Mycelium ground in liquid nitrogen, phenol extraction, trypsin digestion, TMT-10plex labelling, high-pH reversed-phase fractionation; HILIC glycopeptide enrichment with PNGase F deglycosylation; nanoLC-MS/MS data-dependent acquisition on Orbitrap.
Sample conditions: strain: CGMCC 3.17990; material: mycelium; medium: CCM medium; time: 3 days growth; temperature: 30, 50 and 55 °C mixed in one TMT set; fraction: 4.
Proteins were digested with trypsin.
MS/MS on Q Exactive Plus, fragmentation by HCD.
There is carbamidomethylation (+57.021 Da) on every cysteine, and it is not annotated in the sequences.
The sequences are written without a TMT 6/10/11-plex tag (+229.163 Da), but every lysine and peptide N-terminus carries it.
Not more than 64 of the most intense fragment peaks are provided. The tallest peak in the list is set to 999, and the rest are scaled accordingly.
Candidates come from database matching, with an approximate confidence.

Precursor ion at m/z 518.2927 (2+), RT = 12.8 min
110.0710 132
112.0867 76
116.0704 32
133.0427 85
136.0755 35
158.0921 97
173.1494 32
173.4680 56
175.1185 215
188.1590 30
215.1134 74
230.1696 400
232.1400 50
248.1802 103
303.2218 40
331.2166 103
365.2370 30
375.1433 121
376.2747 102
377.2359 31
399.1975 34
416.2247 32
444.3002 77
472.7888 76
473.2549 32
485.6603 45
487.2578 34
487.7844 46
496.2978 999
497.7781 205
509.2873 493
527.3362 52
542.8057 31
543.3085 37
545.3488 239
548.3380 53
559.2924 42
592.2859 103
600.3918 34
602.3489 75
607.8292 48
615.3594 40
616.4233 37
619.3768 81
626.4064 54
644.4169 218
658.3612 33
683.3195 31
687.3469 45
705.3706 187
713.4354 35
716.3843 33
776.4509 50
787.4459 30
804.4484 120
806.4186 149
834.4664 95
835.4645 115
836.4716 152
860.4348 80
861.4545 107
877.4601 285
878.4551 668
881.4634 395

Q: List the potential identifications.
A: TLTVCGR
Posterior probability: 0.99
Not ruled out: none found

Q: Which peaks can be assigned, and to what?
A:
y1 175.1185
y2 232.1400
y5 592.2859
y6 705.3706
b1 331.2166
b2 444.3002
b3 545.3488
b4 644.4169
b5 804.4484
y1-17 158.0921
y2-17 215.1134
y3-17 375.1433
b3-18 527.3362
b4-18 626.4064
a1 303.2218
a4 616.4233
a5 776.4509
parent-18(2+) 509.2873
imm. R-17 112.0867
imm. C(cam) 133.0427
intact tag 230.1696

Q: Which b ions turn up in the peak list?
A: b1, b2, b3, b4 and b5.